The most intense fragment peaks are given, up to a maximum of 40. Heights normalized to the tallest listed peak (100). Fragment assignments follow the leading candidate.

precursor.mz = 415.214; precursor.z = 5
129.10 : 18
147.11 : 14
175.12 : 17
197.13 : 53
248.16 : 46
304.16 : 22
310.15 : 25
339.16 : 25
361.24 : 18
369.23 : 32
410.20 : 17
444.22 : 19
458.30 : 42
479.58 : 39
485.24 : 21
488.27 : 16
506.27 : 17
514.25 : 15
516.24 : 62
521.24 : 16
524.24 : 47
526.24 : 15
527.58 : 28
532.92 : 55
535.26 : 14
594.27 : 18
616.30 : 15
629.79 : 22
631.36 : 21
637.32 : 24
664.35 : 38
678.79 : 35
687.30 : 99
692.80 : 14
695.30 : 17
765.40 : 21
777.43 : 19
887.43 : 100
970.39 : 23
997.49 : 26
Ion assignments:
mz,ion
147.11,y1 +K
248.16,y2 +T
361.24,y3 +L
458.30,y4 +P
887.43,y8
444.22,y8++
129.10,y1-H2O
339.16,b3-H2O
410.20,b4-H2O
524.24,b5-H2O
637.32,b6-H2O
Candidates: {"QIDANLQHHKPGDC(cam)PLTK": "fairly high, 90%"}
Formula: C88H142N28O28S | Explained intensity: 31% | Backbone bonds with an ion: 5 of 17 | Precursor neutral mass: 2071.034 Da | Order not fixed by the main ion series: Q1-K10, P11-C14

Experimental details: Species in the dataset: Homo sapiens and Toxoplasma gondii RH. Proteolysis: trypsin. Recorded on Q Exactive HF.